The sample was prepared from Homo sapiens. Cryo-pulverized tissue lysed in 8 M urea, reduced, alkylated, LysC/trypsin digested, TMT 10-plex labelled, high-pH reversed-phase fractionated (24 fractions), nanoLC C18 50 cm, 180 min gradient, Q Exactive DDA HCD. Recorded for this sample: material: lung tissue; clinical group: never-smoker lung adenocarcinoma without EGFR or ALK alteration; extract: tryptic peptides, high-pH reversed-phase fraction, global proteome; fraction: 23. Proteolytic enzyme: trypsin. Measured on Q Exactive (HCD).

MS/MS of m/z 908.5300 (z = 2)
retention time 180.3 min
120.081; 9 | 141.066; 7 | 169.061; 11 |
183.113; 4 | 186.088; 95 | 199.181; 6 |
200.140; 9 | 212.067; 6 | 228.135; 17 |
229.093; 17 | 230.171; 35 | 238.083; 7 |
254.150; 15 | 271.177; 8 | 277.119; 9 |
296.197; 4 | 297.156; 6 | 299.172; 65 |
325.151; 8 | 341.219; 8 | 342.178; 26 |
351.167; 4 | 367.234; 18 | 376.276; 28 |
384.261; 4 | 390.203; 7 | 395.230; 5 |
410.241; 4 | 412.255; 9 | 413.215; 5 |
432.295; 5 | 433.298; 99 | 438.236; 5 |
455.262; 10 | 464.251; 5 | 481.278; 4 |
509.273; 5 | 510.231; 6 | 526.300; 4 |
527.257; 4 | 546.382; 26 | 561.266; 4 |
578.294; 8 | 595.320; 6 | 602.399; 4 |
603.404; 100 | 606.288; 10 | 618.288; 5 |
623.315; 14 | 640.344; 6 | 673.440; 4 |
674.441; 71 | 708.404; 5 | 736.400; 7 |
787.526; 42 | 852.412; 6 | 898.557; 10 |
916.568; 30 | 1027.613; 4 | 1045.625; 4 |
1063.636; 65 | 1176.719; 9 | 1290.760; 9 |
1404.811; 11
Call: ANLINNIFELAGLGK[+229.1629]
Probability correct: 0.99
Chemical formula: C80[13C]4H139N20[15N]O23; Matched intensity: 83%; Protein match: Leucyl-cystinyl aminopeptidase (LNPEP, Q9UIQ6); Location: 729-743; Protein's organism: Homo sapiens
Assignments: {"120.081": "immonium F", "169.061": "b2-NH3", "186.088": "b2", "200.140": "int(NL-CO)", "228.135": "int(NL)", "229.093": "int(NN)", "230.171": "cleaved tag", "271.177": "a3", "277.119": "int(FE)", "299.172": "b3", "341.219": "int(NLI)", "342.178": "int(INN)", "376.276": "y1", "384.261": "a4", "390.203": "int(IFE)", "395.230": "b4-NH3", "412.255": "b4", "433.298": "y2", "455.262": "int(NLIN)", "509.273": "b5-NH3", "526.300": "b5", "546.382": "y3", "603.404": "y4", "623.315": "b6-NH3", "640.344": "b6", "674.441": "y5", "736.400": "b7-NH3", "787.526": "y6", "898.557": "y7-H2O", "916.568": "y7", "1045.625": "y8-H2O", "1063.636": "y8", "1176.719": "y9", "1290.760": "y10", "1404.811": "y11"}